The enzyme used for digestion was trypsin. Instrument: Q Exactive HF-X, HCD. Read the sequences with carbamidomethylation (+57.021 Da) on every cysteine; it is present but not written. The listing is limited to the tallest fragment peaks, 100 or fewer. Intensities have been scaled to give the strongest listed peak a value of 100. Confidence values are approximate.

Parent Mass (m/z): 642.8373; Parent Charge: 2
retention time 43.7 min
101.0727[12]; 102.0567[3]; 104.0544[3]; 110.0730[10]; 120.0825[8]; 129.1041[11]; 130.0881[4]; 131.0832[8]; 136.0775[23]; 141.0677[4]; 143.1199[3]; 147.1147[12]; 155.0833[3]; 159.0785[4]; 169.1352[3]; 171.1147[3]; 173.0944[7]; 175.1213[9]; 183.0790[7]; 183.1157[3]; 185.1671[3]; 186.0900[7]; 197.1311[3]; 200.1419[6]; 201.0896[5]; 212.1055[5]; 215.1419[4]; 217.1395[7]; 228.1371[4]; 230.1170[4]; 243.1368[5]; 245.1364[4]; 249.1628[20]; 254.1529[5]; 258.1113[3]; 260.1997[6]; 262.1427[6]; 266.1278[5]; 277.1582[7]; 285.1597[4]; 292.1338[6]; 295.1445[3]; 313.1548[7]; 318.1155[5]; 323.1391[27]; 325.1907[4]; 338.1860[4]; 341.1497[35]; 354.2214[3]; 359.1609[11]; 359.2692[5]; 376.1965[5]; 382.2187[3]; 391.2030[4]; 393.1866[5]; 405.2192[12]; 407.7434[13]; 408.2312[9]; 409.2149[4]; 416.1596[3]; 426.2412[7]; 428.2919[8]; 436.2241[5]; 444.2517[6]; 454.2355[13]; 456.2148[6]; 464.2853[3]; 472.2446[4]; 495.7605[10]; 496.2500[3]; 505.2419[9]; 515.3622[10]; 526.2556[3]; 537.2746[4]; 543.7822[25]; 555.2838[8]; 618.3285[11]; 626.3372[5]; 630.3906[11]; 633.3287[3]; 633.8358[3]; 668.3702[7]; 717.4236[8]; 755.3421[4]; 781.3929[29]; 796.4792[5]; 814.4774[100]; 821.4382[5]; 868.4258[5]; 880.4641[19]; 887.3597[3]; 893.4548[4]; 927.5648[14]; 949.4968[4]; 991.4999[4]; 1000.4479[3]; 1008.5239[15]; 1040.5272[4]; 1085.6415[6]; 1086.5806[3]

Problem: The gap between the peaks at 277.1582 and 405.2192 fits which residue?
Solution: The interval measures 128.0610 and matches glutamine (Q), residue mass 128.0586.

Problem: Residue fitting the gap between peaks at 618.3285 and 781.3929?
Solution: The match is tyrosine (Y): gap 163.0644, residue mass 163.0633.

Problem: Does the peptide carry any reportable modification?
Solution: Modifications to report: none.

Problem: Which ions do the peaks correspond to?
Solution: {"y1 +R": 175.1213, "y3 +NS": 376.1965, "y4 +E": 505.2419, "y5 +L": 618.3285, "y6 +Y": 781.3929, "y6 2+": 391.2030, "y7 +V": 880.4641, "y8 +Q": 1008.5239, "b2 +LY": 277.1582, "b3 +Q": 405.2192, "y8-NH3": 991.4999, "y8-H2O 2+": 495.7605, "y8-NH3 2+": 496.2500, "a2": 249.1628, "precursor-H2O 2+": 633.8358, "imm. Q": 101.0727, "imm. E": 102.0567, "imm. Y": 136.0775}

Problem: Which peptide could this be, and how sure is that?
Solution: LYQVYLENSR - good, 90%

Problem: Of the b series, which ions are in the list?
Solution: b2 and b3.

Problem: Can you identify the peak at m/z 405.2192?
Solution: m/z 405.2192, ion b3, the first 3 residues (LYQ), charge 1+.